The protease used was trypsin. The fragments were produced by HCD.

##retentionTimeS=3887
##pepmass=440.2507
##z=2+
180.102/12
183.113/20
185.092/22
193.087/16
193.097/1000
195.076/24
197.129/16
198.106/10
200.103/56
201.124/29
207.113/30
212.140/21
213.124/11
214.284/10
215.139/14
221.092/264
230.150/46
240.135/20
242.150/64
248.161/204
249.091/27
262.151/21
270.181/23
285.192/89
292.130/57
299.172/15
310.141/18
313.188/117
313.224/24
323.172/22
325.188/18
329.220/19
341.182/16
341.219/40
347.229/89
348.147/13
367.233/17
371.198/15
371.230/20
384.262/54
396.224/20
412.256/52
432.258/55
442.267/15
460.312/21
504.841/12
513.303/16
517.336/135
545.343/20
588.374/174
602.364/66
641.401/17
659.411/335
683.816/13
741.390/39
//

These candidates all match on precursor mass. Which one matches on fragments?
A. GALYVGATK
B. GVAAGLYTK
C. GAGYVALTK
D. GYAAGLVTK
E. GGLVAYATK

Answer: D (GYAAGLVTK).

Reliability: 99%
Peak assignments:
m/z 193.097: a2
m/z 659.411: y7
m/z 221.092: b2
m/z 248.161: y2
m/z 588.374: y6
m/z 517.336: y5
m/z 313.188: int AAGL
m/z 347.229: y3
m/z 242.150: int AGL
m/z 292.130: b3
m/z 200.103: int AAG
m/z 230.150: y2-H2O
m/z 341.219: int AGLV
m/z 201.124: int VT
m/z 270.181: int GLV
m/z 460.312: y4
m/z 183.113: int VT-H2O
m/z 371.230: int GLVT
m/z 329.220: y3-H2O
m/z 641.401: y7-H2O